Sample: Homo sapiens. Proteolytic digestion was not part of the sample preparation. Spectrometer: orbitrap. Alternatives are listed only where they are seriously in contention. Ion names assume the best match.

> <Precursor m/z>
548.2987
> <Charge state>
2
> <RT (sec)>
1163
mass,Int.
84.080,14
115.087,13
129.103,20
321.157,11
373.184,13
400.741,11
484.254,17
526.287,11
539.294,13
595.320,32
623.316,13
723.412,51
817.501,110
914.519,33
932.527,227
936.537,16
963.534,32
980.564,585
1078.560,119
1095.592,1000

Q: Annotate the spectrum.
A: 84.080 [imm. K-NH3], 321.157 [y2-NH3], 373.184 [b3], 484.254 [b4-NH3], 539.294 [precursor-H2O++], 595.320 [y5], 723.412 [y6], 914.519 [b8], 963.534 [y8-NH3], 980.564 [y8], 1095.592 [precursor]

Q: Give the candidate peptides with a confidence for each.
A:
- DTRKGTVRY (0.99)

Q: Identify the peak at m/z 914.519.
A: The annotation at m/z 914.519 is b8, which stands for the first 8 residues (DTRKGTVR), charge 1+.

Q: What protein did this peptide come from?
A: Nuclear protein localization protein 4 homolog (NPLOC4, Q8TAT6), residues 319 to 327.